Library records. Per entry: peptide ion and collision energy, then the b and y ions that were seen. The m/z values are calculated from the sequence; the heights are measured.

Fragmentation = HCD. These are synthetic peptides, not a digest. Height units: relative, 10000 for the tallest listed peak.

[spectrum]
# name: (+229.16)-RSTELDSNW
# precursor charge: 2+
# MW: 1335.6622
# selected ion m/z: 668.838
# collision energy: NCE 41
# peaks
466.256 10000 (b6++)
931.505 5498 (b6)
352.200 3401 (b4++)
703.394 2500 (b4)
205.097 2400 (y1)
386.271 1200 (b1)
816.478 900 (b5)
408.742 800 (b5++)
509.772 800 (b7++)
566.793 800 (b8++)
1132.580 800 (b8)
1018.537 700 (b7)
574.351 500 (b3)

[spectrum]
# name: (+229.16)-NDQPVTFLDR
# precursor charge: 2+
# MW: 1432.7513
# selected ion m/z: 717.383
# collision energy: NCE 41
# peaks
175.119 10000 (y1)
459.240 7998 (b2)
587.299 6699 (b3)
975.526 2300 (y8)
847.467 1899 (y7)
344.213 1801 (b1)
1090.553 1200 (y9)
684.351 1100 (b4)
783.420 1000 (b5)
884.468 1000 (b6)
290.146 700 (y2)
651.346 700 (y5)
1259.647 700 (b9)
550.298 600 (y4)
403.230 500 (y3)
750.414 300 (y6)
1031.536 300 (b7)

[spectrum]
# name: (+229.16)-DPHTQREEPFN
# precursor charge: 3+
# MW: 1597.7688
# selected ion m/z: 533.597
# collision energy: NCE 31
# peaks
345.197 10000 (b1)
627.797 2300 (y10++)
611.804 2200 (b8++)
733.865 1899 (b10++)
1020.474 1500 (y8)
133.061 1200 (y1)
660.331 900 (b9++)
579.270 700 (y9++)
377.182 600 (y3)
442.250 300 (b2)
919.427 300 (y7)
290.158 200 (b3++)
547.283 200 (b7++)
280.129 100 (y2)
791.368 100 (y6)
1157.533 100 (y9)

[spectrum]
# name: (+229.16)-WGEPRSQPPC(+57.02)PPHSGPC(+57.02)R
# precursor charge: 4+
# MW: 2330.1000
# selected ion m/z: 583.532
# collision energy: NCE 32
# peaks
577.272 10000 (y15+++)
712.851 4700 (b10++)
602.314 4600 (b3)
535.783 3501 (b7++)
454.214 2900 (y8++)
576.256 2500 (y5)
810.368 1300 (y7)
631.282 800 (y11++)
489.224 700 (y4)
585.958 700 (b13+++)
699.366 600 (b4)
907.420 600 (y8)
428.237 500 (b5++)
357.161 400 (y6++)
405.687 400 (y7++)
614.968 400 (b14+++)
175.119 300 (y1)
719.670 300 (b17+++)
416.250 200 (b1)
432.202 200 (y3)
473.271 200 (b2)
633.976 200 (b15+++)
421.190 100 (y11+++)
582.755 100 (y10++)
632.835 100 (b9++)
639.293 100 (y17+++)
761.377 100 (b11++)

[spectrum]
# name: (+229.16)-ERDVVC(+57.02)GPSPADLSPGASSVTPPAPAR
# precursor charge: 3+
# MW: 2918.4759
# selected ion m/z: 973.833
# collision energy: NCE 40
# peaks
756.869 10000 (b12++)
1207.643 7500 (y13)
608.352 6099 (y6)
615.311 2800 (b9++)
709.399 2200 (y7)
1294.675 2200 (y14)
982.532 2100 (y10)
1110.590 2100 (y12)
1512.731 2000 (b12)
523.269 1801 (b7++)
630.341 1700 (b3)
1045.530 1600 (b7)
895.500 1500 (y9)
1229.615 1500 (b9)
175.119 1300 (y1)
315.674 1300 (b3++)
511.299 1300 (y5)
699.356 1300 (b11++)
571.795 1200 (b8++)
1407.759 1200 (y15)
343.209 1100 (y3)
808.468 1000 (y8)
828.478 1000 (b5)
1053.569 1000 (y11)
813.411 900 (b13++)
856.927 800 (b14++)
494.758 700 (b6++)
729.409 600 (b4)
663.837 500 (b10++)
988.508 500 (b6)
304.679 400 (y6++)
359.213 400 (b1)
414.246 400 (y4)
515.314 400 (b2)
1522.786 400 (y16)
414.742 300 (b5++)
172.108 200 (y3++)
365.208 200 (b4++)
933.964 200 (b16++)
1593.823 200 (y17)
1625.815 200 (b13)
1690.876 200 (y18)
1712.848 200 (b14)
246.156 100 (y2)
256.153 100 (y5++)
969.483 100 (b17++)

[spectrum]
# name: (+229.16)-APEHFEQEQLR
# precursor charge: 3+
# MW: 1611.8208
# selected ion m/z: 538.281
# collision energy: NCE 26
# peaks
332.684 10000 (b4++)
527.303 4199 (b3)
470.740 3301 (b6++)
802.405 3201 (y6)
406.219 2900 (b5++)
949.474 2500 (y7)
673.363 2400 (y5)
664.362 1899 (b4)
534.769 1200 (b7++)
475.241 1100 (y7++)
543.770 1100 (y8++)
545.304 1000 (y4)
599.291 800 (b8++)
175.119 700 (y1)
663.320 700 (b9++)
416.262 600 (y3)
301.207 300 (b1)
656.818 300 (y10++)
719.862 300 (b10++)
288.203 200 (y2)

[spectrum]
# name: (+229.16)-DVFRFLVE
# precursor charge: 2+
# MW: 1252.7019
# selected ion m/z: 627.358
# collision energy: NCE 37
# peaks
909.519 10000 (y7)
374.221 6494 (b4++)
504.297 6104 (b6++)
345.197 5713 (b1)
444.266 5454 (b2)
553.832 4155 (b7++)
591.334 3118 (b3)
247.129 2986 (y2)
447.755 2856 (b5++)
148.060 2078 (y1)
810.451 1948 (y6)
1007.588 1299 (b6)
663.382 1039 (y5)
894.503 260 (b5)

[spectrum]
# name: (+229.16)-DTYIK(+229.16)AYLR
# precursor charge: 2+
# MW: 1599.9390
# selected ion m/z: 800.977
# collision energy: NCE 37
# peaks
628.882 10000 (y8++)
1256.756 9399 (y8)
175.119 9302 (y1)
1426.835 7100 (b8)
345.197 5801 (b1)
722.392 5400 (b4)
657.379 4800 (b7++)
609.308 4600 (b3)
713.921 3701 (b8++)
879.561 3201 (y5)
1155.709 3000 (y7)
446.245 2700 (b2)
540.329 2700 (b5++)
575.847 2500 (b6++)
1150.687 2500 (b6)
992.645 2300 (y6)
1079.650 2200 (b5)
1313.751 2000 (b7)
522.303 1700 (y4)
451.266 1000 (y3)
288.203 800 (y2)

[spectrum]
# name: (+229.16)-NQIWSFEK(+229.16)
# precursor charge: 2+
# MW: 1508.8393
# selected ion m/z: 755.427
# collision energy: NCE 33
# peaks
472.272 10000 (b2)
585.356 8999 (b3)
925.498 7500 (y5)
739.419 6802 (y4)
376.276 6499 (y1)
344.213 5298 (b1)
771.435 4299 (b4)
652.387 3000 (y3)
505.318 2700 (y2)
1038.582 2300 (y6)
858.467 1899 (b5)
1134.578 1500 (b7)
1166.641 1100 (y7)
1005.536 900 (b6)

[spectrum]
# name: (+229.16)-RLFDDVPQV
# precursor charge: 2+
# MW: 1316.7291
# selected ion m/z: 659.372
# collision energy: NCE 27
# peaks
343.198 10000 (y3)
600.832 6299 (b8++)
975.546 5498 (b6)
438.742 5000 (b5++)
876.478 5000 (b5)
488.277 2700 (b6++)
442.266 2600 (y4)
536.803 2100 (b7++)
381.229 1000 (b4++)
761.451 1000 (b4)
246.145 500 (y2)
646.424 300 (b3)

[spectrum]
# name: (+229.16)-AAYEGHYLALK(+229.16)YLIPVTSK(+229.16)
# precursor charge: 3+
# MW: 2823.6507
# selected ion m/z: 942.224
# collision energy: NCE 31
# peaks
1033.098 10000 (b14++)
760.477 9199 (y5)
976.556 5698 (b13++)
920.014 3000 (b12++)
838.482 2500 (b11++)
873.561 1600 (y6)
1149.708 1200 (y8)
376.276 1100 (y1)
846.047 900 (y11++)
986.645 900 (y7)
564.355 800 (y3)
664.350 800 (b4)
1081.161 800 (y15++)
301.207 700 (b1)
1081.624 700 (b15++)
1227.214 700 (y17++)
603.311 600 (b9++)
753.987 600 (y9++)
810.529 600 (y10++)
858.431 600 (b6)
984.121 600 (y13++)
372.244 500 (b2)
463.308 500 (y2)
535.308 500 (b3)
1021.494 500 (b7)
1262.733 500 (y18++)
511.251 400 (b7++)
1134.578 400 (b8)
1145.682 400 (y16++)
1205.615 400 (b9)
1318.699 400 (b10)
429.719 300 (b6++)
567.793 300 (b8++)
721.372 300 (b5)
902.589 300 (y12++)
1052.650 300 (y14++)
1131.159 300 (b16++)
663.424 200 (y4)
1225.198 200 (b18++)
1506.966 200 (y9)
380.742 100 (y5++)

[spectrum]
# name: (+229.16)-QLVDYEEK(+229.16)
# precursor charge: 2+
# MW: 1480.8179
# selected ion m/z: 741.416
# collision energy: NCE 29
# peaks
685.408 10000 (b4)
797.424 9702 (y4)
358.229 6099 (b1)
471.313 4099 (b2)
912.451 4099 (y5)
570.381 3999 (b3)
1124.604 3899 (y7)
376.276 3601 (y1)
505.318 3101 (y2)
1011.520 3101 (y6)
977.514 1899 (b6)
1106.557 1899 (b7)
634.361 1700 (y3)
848.472 1000 (b5)

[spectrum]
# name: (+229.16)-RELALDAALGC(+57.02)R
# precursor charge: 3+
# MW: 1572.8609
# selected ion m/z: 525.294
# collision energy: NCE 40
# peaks
464.277 10000 (b6++)
647.329 5000 (y6)
762.356 3301 (y7)
499.795 3000 (b7++)
576.292 2900 (y5)
392.171 2800 (y3)
505.255 2800 (y4)
535.314 2600 (b8++)
175.119 2500 (y1)
258.161 1801 (b2++)
350.221 1300 (b4++)
699.435 1200 (b4)
927.546 1200 (b6)
314.703 1000 (b3++)
406.763 900 (b5++)
875.440 900 (y8)
193.639 700 (b1++)
998.583 700 (b7)
1069.620 700 (b8)
628.398 500 (b3)
946.477 500 (y9)
620.367 400 (b10++)
1059.562 400 (y10)
335.150 300 (y2)
386.271 300 (b1)
515.314 300 (b2)
591.856 300 (b9++)
812.519 300 (b5)
253.131 100 (y4++)